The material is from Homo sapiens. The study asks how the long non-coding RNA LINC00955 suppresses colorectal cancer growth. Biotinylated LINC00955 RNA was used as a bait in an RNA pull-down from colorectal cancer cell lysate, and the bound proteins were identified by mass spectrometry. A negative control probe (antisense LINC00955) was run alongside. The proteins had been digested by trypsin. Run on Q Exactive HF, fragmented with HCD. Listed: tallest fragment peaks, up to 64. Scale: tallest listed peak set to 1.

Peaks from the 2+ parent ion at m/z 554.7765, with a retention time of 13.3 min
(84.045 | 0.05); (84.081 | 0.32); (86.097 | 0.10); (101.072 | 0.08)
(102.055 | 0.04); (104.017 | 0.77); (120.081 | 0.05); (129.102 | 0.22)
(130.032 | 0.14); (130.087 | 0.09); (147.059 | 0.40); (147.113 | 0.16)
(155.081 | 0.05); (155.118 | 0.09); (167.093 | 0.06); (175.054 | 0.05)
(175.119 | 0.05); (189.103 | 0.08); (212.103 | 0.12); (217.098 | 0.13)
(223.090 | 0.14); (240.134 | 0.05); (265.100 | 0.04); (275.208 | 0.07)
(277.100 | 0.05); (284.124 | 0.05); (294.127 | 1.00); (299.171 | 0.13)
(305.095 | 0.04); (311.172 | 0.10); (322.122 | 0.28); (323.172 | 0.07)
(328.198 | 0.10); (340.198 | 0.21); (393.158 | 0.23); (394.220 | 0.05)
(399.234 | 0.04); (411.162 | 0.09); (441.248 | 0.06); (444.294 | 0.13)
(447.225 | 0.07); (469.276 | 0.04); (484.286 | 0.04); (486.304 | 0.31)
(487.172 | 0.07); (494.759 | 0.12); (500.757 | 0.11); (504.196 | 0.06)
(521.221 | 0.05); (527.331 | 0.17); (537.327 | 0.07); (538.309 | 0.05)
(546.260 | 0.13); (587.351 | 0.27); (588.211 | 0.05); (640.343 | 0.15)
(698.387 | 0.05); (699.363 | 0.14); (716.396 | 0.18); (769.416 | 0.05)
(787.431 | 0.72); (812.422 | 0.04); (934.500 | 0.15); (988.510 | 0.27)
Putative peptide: C[Propionamide]FAETPNKK
Confidence: good, 90%
Competing matches: none found
Intensity explained: 59%
Protein: 116 kDa U5 small nuclear ribonucleoprotein component (EFTUD2, Q15029)
Location: 674-682
Species: Homo sapiens
Precursor neutral mass: 1107.538 Da
Order taken from the database: P6-N7
Ions assigned: a2 at 294.13; y7 at 787.43; a1 at 147.06; imm(K-NH3) at 84.08; y4 at 486.30; b2 at 322.12; y5 at 587.35; b3 at 393.16; y1-H2O at 129.10; int. PNK at 340.20; y6 at 716.40; y1 at 147.11; y8 at 934.50; y6-NH3 at 699.36; prec-NH3^2 at 546.26; int. PN at 212.10; y1-NH3 at 130.09; y2 at 275.21; int. TPNK at 441.25; b4-H2O at 504.20; y6-H2O at 698.39; y7-H2O at 769.42; imm(F) at 120.08; y7^2 at 394.22; imm(E-H2O) at 84.05; y4-NH3 at 469.28; imm(E) at 102.06